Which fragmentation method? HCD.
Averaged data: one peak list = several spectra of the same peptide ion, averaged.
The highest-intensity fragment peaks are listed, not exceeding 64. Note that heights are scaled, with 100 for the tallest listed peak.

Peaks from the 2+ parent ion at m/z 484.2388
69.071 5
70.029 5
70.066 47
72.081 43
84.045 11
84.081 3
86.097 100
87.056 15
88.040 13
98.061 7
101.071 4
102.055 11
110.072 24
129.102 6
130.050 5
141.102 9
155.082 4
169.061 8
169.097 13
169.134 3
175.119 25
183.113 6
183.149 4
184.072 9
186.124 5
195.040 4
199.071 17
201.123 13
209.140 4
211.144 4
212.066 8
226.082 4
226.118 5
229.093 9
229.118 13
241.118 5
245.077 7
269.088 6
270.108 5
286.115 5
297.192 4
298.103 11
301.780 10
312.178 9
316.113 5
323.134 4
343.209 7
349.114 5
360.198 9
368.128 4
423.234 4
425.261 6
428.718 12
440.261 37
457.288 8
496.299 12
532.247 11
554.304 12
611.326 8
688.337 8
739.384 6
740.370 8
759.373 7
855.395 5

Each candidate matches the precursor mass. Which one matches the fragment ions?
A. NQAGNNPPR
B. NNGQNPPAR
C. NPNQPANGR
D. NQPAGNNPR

Option B. Matching b and y ions: 1 for A, 7 for B, 1 for C and 1 for D.

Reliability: high, 99%
Matched peaks: 70.066 imm(P) | 84.045 imm(Q-17) | 87.056 a1 | 101.071 imm(Q) | 175.119 y1 | 212.066 b2-17 | 229.093 b2 | 269.088 b3-17 | 286.115 b3 | 343.209 y3 | 423.234 y4-17 | 440.261 y4 | 554.304 y5 | 739.384 y7